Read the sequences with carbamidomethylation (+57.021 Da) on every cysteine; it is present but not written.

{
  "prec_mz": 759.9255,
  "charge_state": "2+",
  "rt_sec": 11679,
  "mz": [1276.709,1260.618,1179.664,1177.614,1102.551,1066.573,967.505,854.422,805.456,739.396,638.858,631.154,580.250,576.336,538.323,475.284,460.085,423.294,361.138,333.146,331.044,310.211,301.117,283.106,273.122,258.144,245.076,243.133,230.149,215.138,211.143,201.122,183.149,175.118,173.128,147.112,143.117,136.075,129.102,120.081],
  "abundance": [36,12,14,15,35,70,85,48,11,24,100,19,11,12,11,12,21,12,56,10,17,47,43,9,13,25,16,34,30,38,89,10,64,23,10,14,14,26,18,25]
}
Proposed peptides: {"LEPLVLDYTSLQK": "confident, 99%"}
Molecular formula: C70H115N15O22 | Theoretical neutral mass: 1517.8341 Da | Share of listed intensity explained: 68% | Precursor neutral mass: 1517.836 Da | Order not shown by the fragments: L1-E2, S10-Q12
Peak labels: 129.102 y1-H2O | 136.075 Y immonium | 147.112 y1 | 173.128 internal SL-CO | 183.149 internal PL-CO | 201.122 internal SL | 211.143 internal PL | 215.138 a2 | 243.133 b2 | 258.144 y2-NH3 | 310.211 internal PLV | 423.294 internal PLVL | 475.284 y4 | 538.323 internal PLVLD | 576.336 y5 | 638.858 y11²⁺ | 739.396 y6 | 854.422 y7 | 967.505 y8 | 1066.573 y9 | 1179.664 y10 | 1276.709 y11

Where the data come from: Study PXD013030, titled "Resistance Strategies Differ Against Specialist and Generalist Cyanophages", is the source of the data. Experimental condition: organism: Synechococcus; treatment: cyanophage infection. The peptides come from proteins digested with trypsin. Run on Q Exactive, fragmented with HCD.